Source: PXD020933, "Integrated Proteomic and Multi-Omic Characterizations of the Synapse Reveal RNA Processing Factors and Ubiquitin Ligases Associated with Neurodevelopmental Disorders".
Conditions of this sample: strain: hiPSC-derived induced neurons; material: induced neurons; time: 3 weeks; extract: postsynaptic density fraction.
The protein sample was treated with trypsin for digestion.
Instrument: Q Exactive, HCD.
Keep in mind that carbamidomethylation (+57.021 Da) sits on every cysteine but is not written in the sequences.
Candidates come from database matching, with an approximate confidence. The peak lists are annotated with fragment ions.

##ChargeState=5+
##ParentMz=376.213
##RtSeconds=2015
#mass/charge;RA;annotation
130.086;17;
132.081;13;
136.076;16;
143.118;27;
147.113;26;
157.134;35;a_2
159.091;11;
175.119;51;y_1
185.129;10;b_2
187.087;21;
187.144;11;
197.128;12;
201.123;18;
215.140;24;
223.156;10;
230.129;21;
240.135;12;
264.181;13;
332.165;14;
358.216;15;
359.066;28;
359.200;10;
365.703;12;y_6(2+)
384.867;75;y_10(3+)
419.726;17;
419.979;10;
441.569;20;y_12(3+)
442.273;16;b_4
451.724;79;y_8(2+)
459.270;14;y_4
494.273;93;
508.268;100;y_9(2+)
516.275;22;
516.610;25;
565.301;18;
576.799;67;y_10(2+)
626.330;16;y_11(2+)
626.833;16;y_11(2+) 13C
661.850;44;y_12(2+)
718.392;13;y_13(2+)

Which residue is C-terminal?
Arginine (R)

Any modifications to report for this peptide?
No modification to report.

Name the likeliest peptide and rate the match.
ALKEIAVHIGDRDNAVR [99%]